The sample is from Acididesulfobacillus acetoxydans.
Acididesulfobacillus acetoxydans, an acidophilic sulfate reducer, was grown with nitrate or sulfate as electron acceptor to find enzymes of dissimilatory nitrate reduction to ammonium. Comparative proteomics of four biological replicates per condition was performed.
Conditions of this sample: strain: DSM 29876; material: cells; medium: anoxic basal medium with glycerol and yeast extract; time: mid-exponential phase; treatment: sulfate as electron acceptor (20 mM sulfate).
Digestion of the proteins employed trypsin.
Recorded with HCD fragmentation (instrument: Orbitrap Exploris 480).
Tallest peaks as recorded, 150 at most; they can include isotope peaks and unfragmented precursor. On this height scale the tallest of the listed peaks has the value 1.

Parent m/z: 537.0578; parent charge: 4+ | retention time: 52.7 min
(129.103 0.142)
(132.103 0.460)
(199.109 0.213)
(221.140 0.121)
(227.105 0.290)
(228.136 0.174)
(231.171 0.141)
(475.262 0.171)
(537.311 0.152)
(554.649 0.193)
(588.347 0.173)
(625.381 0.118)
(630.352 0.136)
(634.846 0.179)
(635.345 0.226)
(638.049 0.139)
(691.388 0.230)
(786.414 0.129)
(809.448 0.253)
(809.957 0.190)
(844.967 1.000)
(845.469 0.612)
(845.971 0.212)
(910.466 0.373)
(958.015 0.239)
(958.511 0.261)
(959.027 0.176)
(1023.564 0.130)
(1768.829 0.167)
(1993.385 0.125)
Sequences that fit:
1) ELRDRDFMKIISLAPEVI - toss-up, 60%
Precursor neutral mass: 2144.202 Da
Assignments: y1 132.103; y2 231.171; b13++ 809.448; b14++ 844.967; b14++ iso1 845.469; b14++ iso2 845.971; b16++ 958.015; b16++ iso1 958.511